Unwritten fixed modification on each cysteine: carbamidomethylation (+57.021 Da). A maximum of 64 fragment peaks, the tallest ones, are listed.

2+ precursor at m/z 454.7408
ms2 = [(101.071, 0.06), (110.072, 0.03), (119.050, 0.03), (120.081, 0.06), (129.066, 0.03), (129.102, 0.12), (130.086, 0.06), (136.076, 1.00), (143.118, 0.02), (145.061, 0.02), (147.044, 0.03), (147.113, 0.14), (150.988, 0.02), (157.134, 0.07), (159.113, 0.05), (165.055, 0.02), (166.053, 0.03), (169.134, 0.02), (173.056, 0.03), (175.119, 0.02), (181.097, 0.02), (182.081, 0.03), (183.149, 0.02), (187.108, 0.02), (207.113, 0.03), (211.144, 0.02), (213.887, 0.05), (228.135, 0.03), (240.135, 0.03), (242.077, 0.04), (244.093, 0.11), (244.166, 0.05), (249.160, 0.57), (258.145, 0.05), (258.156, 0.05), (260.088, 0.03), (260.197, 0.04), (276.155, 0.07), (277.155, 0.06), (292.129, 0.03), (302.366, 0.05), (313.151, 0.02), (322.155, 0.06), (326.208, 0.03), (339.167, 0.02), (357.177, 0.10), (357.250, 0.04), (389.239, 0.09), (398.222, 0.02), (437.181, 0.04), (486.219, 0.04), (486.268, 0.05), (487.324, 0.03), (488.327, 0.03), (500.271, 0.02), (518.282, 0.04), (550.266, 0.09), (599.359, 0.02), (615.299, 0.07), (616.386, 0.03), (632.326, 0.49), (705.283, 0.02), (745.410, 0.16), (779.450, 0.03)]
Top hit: YINELEK
P(correct): 0.99
Formula: C41H65N9O14
Monoisotopic mass: 907.4651 Da
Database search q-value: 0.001
Measured neutral mass: 907.467 Da
Explained peaks: 129.102 -> y1-H2O, 130.086 -> y1-NH3, 136.076 -> immonium Y, 147.113 -> y1, 228.135 -> int IN, 244.093 -> int NE, 249.160 -> a2, 258.145 -> y2-H2O, 276.155 -> y2, 277.155 -> b2, 339.167 -> int INE-H2O, 357.177 -> int INE, 389.239 -> y3, 486.219 -> int NELE, 500.271 -> y4-H2O, 518.282 -> y4, 615.299 -> y5-NH3, 632.326 -> y5, 745.410 -> y6

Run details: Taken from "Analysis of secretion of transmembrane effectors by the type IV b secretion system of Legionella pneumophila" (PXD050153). Species: Legionella pneumophila. Protein digestion was performed with trypsin. Fragmentation by HCD; spectra measured on Q Exactive.